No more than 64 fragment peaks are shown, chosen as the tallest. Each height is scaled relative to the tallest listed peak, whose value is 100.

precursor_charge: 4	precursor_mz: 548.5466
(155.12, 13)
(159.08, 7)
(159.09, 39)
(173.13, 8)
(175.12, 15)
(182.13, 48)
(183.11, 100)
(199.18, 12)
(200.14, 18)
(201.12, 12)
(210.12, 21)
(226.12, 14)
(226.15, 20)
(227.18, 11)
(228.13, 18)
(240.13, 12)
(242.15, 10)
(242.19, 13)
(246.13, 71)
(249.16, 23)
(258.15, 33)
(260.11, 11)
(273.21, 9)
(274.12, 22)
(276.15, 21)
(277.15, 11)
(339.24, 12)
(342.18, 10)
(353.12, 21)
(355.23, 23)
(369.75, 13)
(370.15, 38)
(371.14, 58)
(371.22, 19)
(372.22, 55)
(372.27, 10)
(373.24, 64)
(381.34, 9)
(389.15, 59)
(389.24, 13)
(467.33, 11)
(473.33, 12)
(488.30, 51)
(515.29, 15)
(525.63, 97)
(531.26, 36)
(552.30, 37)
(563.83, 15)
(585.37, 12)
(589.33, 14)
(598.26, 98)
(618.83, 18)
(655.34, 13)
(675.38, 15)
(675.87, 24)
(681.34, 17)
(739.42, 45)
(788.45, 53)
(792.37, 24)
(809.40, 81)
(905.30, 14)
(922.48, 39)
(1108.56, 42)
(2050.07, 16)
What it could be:
1. QVC[Carbamidomethyl]IDPKLKWIQEYLEK via the M+1 peak (very likely, 90%)
Molecular formula: C101H160N24O28S | From protein: Stromal cell-derived factor 1 (CXCL12, P48061) | Location: 69-85 | Order taken from the database: Q1-V2, C3-D5, E16-K17
Assignments: 159.09 Imm-W; 200.14 a2+; 210.12 b2-H2O+; 226.15 PK internal; 228.13 b2+; 242.15 IQ internal; 242.19 KL internal; 246.13 C[Carbamidomethyl]I-CO internal; 249.16 YL-CO internal; 258.15 y2-H2O+; 260.11 VC[Carbamidomethyl] internal; 274.12 C[Carbamidomethyl]I internal; 276.15 y2+; 277.15 YL internal; 339.24 PKL internal; 370.15 b3-H2O+; 371.14 b3-NH3+; 389.15 C[Carbamidomethyl]ID internal; 389.24 y3+; 467.33 PKLK internal; 525.63 y12+++; 552.30 y4+; 598.26 b5-H2O+; 618.83 y9++; 675.38 y10++; 675.87 y10++ isotope; 681.34 y5+; 739.42 y11++; 792.37 y6-NH3+; 809.40 y6+; 922.48 y7+; 1108.56 y8+

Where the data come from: Sample species: Homo sapiens. Sample conditions: material: urine; method: MStern blot, Q Exactive, 75 min gradient, DDA. Cleavage enzyme: trypsin. Fragmentation | HCD.